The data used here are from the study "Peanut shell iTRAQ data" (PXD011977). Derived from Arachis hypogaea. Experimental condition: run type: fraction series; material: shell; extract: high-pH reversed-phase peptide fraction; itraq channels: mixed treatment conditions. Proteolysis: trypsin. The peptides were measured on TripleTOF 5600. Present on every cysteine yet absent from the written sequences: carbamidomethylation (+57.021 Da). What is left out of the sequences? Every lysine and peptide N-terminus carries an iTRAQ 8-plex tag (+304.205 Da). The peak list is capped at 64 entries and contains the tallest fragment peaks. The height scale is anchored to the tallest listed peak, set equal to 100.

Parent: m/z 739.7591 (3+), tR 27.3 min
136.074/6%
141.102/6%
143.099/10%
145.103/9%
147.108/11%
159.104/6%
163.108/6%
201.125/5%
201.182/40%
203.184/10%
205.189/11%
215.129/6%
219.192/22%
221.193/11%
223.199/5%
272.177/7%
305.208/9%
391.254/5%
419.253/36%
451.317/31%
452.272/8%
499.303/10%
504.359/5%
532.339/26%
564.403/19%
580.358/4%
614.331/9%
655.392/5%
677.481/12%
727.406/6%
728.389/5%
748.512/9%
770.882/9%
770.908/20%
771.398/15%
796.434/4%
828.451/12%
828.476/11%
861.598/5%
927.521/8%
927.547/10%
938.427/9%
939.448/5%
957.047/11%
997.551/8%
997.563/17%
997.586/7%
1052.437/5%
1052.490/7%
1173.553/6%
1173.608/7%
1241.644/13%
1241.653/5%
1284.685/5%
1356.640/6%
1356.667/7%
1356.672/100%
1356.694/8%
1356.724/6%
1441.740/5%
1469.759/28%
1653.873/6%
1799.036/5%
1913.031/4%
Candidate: NPRPLDEDDIALLK [0.99]
PTMs: only the fixed ones
Formula: C84[13C]14H165N25[15N]2O30
Precursor mass error: -3.2 ppm
Matched intensity: 42%
Bonds covered: 8 of 13
Observed mass: 2216.255 Da
Matched peaks:
136.074/6% [?]
141.102/6% [?]
143.099/10% [?]
145.103/9% [?]
147.108/11% [?]
159.104/6% [?]
163.108/6% [?]
201.125/5% [?]
201.182/40% [?]
203.184/10% [?]
205.189/11% [?]
215.129/6% [?]
219.192/22% [?]
221.193/11% [?]
223.199/5% [?]
272.177/7% [?]
305.208/9% [?]
391.254/5% [a1]
419.253/36% [b1]
451.317/31% [y1]
452.272/8% [?]
499.303/10% [?]
504.359/5% [?]
532.339/26% [?]
564.403/19% [y2]
580.358/4% [?]
614.331/9% [?]
655.392/5% [b3-NH3]
677.481/12% [y3]
727.406/6% [?]
728.389/5% [?]
748.512/9% [y4]
770.882/9% [?]
770.908/20% [b11++]
771.398/15% [?]
796.434/4% [?]
828.451/12% [?]
828.476/11% [?]
861.598/5% [y5]
927.521/8% [?]
927.547/10% [?]
938.427/9% [?]
939.448/5% [?]
957.047/11% [?]
997.551/8% [?]
997.563/17% [b6]
997.586/7% [?]
1052.437/5% [?]
1052.490/7% [?]
1173.553/6% [?]
1173.608/7% [?]
1241.644/13% [b8]
1241.653/5% [?]
1284.685/5% [?]
1356.640/6% [?]
1356.667/7% [?]
1356.672/100% [b9]
1356.694/8% [?]
1356.724/6% [?]
1441.740/5% [?]
1469.759/28% [b10]
1653.873/6% [b12]
1799.036/5% [y13]
1913.031/4% [?]